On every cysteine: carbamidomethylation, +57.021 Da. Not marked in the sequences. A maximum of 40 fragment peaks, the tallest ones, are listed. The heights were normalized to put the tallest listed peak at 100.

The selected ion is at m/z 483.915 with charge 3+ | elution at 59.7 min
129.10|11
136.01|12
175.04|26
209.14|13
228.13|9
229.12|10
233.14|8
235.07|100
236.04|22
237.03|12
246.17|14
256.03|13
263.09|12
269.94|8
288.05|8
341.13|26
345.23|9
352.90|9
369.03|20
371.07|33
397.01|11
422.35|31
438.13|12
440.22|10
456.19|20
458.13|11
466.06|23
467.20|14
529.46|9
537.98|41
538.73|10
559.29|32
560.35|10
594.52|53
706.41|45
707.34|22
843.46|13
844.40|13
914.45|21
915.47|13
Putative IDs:
- DFICAHFTLVAR (99%)
Mods: only the fixed ones | Calculated mass: 1448.7235 Da | Matched intensity: 61% | Source protein: Kelch-like protein 40 (KLHL40, Q2TBA0) | Observed mass: 1448.723 Da | Order taken from the database: D1-F2, T8-L9
Ions assigned:
175.04,y1
228.13,y2-H2O
229.12,y2-NH3
235.07,a2
246.17,y2
263.09,b2
345.23,y3
422.35,y7++
440.22,y4-H2O
458.13,y8++ or y4
537.98,y9++
559.29,y5
560.35,y5 iso1
594.52,y10++
706.41,y6
707.34,y6 iso1
843.46,y7
914.45,y8
915.47,y8 iso1

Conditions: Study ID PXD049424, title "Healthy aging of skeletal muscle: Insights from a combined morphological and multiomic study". Sample from Homo sapiens. Sample conditions: material: skeletal muscle biopsy; clinical group: healthy (no neuromuscular disorder); extract: whole tissue protein lysate, tryptic digest. The protein sample was treated with trypsin for digestion. Peptides were fragmented with HCD and the spectra were recorded on Orbitrap Fusion Lumos. Low-resolution MS/MS; allow 0.5 m/z on fragment masses.